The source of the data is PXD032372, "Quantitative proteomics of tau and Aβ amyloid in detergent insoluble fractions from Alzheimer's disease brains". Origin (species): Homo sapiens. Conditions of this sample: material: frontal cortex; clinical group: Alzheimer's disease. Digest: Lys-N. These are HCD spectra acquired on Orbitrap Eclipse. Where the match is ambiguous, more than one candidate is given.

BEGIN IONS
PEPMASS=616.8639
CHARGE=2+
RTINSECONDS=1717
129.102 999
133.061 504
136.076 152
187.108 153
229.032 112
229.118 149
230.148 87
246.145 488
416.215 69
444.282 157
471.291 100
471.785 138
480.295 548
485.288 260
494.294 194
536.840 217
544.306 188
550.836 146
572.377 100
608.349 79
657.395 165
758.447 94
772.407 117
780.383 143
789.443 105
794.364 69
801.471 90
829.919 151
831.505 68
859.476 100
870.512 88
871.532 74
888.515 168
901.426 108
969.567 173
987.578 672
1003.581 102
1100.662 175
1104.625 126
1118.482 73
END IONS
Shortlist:
- KTTIKTGASVLN (0.99)
PTMs: none; Elemental formula: C53H97N15O18; Precursor error: -0.3 ppm; Explained intensity: 56%; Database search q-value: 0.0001; From protein: ATP-dependent RNA helicase DDX1 (DDX1, Q92499); Location: 78-89; Species: Homo sapiens; Measured neutral mass: 1231.713 Da; Stretches of unproven order: T3-I4, T6-A8
Peak labels: 987.58 is b10; 133.06 is y1; 246.15 is y2; 485.29 is b10-H2O²⁺; 494.29 is b10²⁺; 544.31 is y11-NH3²⁺; 1100.66 is b11; 969.57 is b10-H2O; 888.52 is b9; 444.28 is b4; 187.11 is int(SV); 229.12 is y2-NH3; 550.84 is b11²⁺; 1104.63 is y11; 772.41 is y8-NH3; 789.44 is y8; 1003.58 is y10; 572.38 is b5; 801.47 is b8; 870.51 is b9-H2O; 230.15 is b2; 608.35 is parent-NH3²⁺